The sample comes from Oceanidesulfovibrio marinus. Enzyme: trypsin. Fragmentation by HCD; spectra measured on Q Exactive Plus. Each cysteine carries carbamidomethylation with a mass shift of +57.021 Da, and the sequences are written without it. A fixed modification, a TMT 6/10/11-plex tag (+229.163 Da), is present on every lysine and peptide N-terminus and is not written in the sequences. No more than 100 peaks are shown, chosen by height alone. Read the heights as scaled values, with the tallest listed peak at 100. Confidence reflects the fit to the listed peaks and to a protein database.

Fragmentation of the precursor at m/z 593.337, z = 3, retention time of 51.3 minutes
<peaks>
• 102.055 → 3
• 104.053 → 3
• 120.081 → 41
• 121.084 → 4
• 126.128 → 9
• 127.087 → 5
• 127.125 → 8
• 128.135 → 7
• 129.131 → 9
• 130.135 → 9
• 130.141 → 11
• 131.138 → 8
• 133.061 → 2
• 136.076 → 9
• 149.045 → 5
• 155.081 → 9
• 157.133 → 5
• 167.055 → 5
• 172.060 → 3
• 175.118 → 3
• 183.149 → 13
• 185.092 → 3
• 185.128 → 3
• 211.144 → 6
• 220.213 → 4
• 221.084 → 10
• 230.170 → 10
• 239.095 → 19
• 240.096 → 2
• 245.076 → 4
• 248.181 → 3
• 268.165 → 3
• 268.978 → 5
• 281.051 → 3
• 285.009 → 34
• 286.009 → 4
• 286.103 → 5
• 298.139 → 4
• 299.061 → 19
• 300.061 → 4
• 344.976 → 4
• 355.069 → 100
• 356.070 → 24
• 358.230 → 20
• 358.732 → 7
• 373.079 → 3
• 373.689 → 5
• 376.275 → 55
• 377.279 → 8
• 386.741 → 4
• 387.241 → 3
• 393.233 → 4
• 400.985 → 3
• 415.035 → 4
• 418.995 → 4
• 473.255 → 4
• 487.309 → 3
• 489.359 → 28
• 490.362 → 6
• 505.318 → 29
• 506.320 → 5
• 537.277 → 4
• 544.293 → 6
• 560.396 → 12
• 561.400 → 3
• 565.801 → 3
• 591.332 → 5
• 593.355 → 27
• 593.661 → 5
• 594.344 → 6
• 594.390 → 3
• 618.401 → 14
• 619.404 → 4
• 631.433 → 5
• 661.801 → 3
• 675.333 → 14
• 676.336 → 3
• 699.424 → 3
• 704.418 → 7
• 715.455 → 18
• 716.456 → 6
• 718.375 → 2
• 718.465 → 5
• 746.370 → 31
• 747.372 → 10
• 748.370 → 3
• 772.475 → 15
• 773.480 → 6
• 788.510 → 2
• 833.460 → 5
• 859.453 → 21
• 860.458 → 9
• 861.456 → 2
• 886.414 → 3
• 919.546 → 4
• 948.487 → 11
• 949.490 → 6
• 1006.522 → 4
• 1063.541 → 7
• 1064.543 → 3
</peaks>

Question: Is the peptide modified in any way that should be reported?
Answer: Modifications to report: none.

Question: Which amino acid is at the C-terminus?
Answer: Lysine, K.

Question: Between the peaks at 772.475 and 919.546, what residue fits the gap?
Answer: A difference of 147.071 is observed; it matches phenylalanine (F), residue mass 147.068.

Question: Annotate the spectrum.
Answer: 376.28 -> y1 +K; 505.32 -> y2 +E; 618.40 -> y3 +L; 715.46 -> y4 +P; 772.48 -> y5 +G; 386.74 -> y5++; 919.55 -> y6 +F; 358.23 -> b1 +Q; 473.26 -> b2 +D; 544.29 -> b3 +A; 675.33 -> b4 +M; 746.37 -> b5 +A; 859.45 -> b6 +L; 1006.52 -> b7 +F; 1063.54 -> b8 +G; 487.31 -> y2-H2O; 718.38 -> a5; 268.17 -> GPL internal; 102.06 -> imm E; 104.05 -> imm M; 120.08 -> imm F; 230.17 -> tag ion; 126.13 -> tag reporter; 127.13 -> tag reporter; 128.14 -> tag reporter; 129.13 -> tag reporter; 130.14 -> tag reporter; 130.14 -> tag reporter; 131.14 -> tag reporter; 121.08 -> imm F M+1; 377.28 -> y1 M+1; 387.24 -> y5++ M+1; 506.32 -> y2 M+1; 619.40 -> y3 M+1; 676.34 -> b4 M+1; 716.46 -> y4 M+1; 747.37 -> b5 M+1; 748.37 -> b5 M+2; 773.48 -> y5 M+1; 860.46 -> b6 M+1; 861.46 -> b6 M+2; 1064.54 -> b8 M+1

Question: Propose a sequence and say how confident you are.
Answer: QDAMALFGPLEK 0.99

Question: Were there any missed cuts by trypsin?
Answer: It has none.